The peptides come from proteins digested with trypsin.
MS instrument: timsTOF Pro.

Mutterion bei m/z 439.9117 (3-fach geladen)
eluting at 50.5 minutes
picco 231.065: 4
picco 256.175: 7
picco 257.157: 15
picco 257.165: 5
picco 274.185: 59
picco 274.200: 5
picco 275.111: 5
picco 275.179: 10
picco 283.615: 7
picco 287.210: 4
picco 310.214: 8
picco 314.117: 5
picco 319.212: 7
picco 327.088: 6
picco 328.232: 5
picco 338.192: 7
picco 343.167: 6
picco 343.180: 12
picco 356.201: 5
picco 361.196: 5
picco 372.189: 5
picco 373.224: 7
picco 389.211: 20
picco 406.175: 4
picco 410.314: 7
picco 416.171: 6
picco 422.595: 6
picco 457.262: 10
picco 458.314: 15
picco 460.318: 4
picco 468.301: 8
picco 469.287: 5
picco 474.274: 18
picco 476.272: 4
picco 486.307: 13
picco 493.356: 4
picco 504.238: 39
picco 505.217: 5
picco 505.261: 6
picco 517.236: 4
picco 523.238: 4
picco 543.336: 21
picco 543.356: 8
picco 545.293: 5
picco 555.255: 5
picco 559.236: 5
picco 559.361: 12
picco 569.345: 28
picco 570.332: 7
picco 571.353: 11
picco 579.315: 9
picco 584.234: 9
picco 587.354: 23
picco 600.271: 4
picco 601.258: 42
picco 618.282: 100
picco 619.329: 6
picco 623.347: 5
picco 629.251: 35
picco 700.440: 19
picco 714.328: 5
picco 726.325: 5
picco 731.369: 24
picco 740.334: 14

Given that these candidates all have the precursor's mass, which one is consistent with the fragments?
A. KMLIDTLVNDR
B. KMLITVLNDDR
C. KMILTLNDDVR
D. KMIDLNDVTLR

It's C: KMILTLNDDVR. Matched ions (b and y): 2 for A, 4 for B, 9 for C and 1 for D.

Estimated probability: 0.99
Fragment annotation:
* 274.185 = y2
* 389.211 = y3
* 504.238 = y4
* 618.282 = y5
* 731.369 = y6
* 373.224 = b3
* 486.307 = b4
* 587.354 = b5
* 700.440 = b6
* 256.175 = y2-H2O
* 257.157 = y2-NH3
* 372.189 = y3-NH3
* 600.271 = y5-H2O
* 601.258 = y5-NH3
* 356.201 = b3-NH3
* 468.301 = b4-H2O
* 469.287 = b4-NH3
* 569.345 = b5-H2O
* 570.332 = b5-NH3
* 458.314 = a4
* 559.361 = a5